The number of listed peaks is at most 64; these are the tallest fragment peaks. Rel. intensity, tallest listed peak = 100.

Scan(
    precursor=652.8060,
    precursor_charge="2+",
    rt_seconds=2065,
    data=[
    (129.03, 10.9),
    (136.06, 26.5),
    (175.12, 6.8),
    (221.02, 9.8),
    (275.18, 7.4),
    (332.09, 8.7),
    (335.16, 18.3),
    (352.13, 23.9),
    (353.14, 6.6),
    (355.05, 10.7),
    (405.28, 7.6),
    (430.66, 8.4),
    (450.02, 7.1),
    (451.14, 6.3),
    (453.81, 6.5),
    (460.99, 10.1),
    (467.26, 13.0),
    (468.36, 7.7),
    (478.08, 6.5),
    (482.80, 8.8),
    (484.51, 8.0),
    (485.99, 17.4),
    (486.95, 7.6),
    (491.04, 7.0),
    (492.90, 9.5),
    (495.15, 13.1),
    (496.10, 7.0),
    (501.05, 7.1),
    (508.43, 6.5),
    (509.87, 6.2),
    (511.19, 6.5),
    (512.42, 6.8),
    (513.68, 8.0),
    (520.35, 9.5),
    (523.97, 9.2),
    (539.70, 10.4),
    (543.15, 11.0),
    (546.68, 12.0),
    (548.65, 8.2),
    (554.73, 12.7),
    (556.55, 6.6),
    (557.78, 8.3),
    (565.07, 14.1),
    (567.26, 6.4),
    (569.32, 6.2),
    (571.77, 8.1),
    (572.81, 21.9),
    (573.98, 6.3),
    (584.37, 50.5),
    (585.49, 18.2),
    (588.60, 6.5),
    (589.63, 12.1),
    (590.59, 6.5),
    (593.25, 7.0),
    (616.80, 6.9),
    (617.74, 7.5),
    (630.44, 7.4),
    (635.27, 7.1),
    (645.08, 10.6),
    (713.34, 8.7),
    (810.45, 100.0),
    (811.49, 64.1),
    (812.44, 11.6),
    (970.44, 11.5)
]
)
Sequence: YGNC[+57.0215]PEPAQIR, probability 0.99
Mods: carbamidomethylation on C4
Chemical formula: C55H85N17O18S
Backbone bonds with an ion: 6 of 10
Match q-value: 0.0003
Precursor neutral mass: 1303.597 Da
Assigned peaks: 810.45: y7, 811.49: y7+i, 584.37: y5, 335.16: b3, 585.49: y5+i, 485.99: y8^2, 495.15: b4, 467.26: a4, 970.44: y8, 221.02: b2, 713.34: y6, 175.12: y1, 478.08: b4-NH3, 567.26: y5-NH3

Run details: Protease for the digest: trypsin. For these measurements the instrument was Orbitrap Fusion and fragmentation was done by HCD. The fragment scans are low resolution (about ±0.5 m/z).